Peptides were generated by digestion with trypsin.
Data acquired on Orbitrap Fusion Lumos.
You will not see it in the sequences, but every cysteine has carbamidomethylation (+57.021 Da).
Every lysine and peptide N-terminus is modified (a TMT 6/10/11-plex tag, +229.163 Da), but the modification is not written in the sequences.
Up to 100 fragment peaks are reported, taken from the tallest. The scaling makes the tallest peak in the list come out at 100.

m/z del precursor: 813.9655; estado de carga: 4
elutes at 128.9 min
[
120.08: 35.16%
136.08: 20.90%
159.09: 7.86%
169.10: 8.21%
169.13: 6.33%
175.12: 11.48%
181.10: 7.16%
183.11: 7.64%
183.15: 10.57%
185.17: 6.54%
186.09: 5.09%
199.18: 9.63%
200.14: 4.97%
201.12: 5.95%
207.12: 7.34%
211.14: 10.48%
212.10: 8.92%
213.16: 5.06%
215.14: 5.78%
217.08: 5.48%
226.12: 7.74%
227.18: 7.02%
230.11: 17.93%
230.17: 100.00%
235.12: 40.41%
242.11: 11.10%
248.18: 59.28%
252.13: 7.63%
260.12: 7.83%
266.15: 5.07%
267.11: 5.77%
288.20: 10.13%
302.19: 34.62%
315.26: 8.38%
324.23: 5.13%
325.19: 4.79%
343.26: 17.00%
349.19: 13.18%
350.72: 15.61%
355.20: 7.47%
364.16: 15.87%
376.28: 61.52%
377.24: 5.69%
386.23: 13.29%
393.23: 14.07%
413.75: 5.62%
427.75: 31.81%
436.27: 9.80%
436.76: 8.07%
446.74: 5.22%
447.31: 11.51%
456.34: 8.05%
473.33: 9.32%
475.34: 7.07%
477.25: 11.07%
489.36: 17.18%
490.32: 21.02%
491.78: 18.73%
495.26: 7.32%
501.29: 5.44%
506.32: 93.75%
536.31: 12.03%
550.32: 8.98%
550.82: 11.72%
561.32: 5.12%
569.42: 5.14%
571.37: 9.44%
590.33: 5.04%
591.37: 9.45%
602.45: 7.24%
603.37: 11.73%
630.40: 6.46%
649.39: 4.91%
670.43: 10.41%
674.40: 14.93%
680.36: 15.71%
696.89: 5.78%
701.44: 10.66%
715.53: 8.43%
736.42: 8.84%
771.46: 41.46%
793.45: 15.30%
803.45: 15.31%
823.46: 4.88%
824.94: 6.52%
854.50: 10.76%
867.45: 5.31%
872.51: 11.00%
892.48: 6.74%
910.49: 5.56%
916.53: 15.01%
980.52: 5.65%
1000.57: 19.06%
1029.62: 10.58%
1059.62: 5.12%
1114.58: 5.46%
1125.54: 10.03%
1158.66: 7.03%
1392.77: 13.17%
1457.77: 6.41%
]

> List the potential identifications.
YLPPATQVVLISATLPHEILEM[+15.9949]TNK (0.99)

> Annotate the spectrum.
136.08 is imm Y, 230.17 is whole tag, 242.11 is internal-SAT-18, 260.12 is internal-SAT, 266.15 is internal-PPA, 364.16 is internal-PHE, 376.28 is y1, 393.23 is b1, 477.25 is internal-LPHE, 490.32 is y2, 495.26 is internal-PPATQ, 506.32 is b2, 590.33 is internal-PHEIL, 591.37 is y3, 603.37 is b3, 674.40 is y4-64, 680.36 is y9(2+), 771.46 is b5, 803.45 is y5-64, 854.50 is b6-18, 867.45 is y5, 872.51 is b6, 916.53 is y6-64, 980.52 is y6, 1000.57 is b7, 1029.62 is y7-64, 1158.66 is y8-64, 1392.77 is y10-64

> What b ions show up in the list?
b1, b2, b3, b5, b6 and b7.

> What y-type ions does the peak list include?
y1, y2, y3, y5, y6 and y9.